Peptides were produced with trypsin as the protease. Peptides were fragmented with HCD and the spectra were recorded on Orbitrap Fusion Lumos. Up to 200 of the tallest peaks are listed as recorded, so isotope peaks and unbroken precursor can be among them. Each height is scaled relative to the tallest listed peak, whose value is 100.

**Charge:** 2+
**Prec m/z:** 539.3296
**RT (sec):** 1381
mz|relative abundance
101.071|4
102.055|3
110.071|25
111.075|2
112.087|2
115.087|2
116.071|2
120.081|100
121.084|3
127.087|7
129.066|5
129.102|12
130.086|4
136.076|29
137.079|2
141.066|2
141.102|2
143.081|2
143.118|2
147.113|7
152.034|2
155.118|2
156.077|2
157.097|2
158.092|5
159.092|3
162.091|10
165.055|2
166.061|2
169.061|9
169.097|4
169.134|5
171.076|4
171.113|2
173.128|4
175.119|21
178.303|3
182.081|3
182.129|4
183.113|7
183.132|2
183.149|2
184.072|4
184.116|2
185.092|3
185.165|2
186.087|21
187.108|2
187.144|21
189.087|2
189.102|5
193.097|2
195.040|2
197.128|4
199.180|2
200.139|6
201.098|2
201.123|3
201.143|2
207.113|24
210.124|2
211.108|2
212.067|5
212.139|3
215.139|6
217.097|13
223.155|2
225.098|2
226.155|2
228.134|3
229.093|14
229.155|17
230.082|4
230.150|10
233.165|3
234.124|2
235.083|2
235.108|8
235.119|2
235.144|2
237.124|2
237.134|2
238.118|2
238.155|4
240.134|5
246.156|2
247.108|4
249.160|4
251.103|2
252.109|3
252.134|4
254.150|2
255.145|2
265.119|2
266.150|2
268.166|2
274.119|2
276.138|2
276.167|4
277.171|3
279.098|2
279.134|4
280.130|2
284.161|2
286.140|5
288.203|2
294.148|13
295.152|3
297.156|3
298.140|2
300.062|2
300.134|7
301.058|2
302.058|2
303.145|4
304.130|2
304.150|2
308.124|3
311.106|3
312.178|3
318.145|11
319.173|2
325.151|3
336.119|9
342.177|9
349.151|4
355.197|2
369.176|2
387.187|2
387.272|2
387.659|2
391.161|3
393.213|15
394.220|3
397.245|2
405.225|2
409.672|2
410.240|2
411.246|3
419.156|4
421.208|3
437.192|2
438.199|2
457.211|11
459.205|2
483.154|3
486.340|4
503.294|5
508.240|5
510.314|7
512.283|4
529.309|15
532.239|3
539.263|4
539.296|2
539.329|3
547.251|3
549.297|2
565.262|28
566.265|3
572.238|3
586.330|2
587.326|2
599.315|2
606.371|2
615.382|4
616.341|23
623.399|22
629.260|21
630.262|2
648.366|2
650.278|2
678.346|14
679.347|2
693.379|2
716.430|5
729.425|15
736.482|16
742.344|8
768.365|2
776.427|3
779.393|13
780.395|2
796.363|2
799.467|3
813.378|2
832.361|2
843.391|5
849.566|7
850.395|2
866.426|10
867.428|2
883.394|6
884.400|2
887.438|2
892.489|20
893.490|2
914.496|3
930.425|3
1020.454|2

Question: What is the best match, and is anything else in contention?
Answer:
#1 NNLIIVVHR - 0.99

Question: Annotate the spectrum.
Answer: y1 at 175.119, y2 at 312.178, y3 at 411.246, y4 at 510.314, y5 at 623.399, y6 at 736.482, y7 at 849.566, b2 at 229.093, b3 at 342.177, y1-NH3 at 158.092, y5-NH3 at 606.371, b2-NH3 at 212.067, b3-NH3 at 325.151, a2 at 201.098, precursor²⁺ at 539.329, immonium H at 110.071, immonium R-NH3 at 112.087, immonium H+i at 111.075

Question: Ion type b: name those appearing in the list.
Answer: b2 and b3.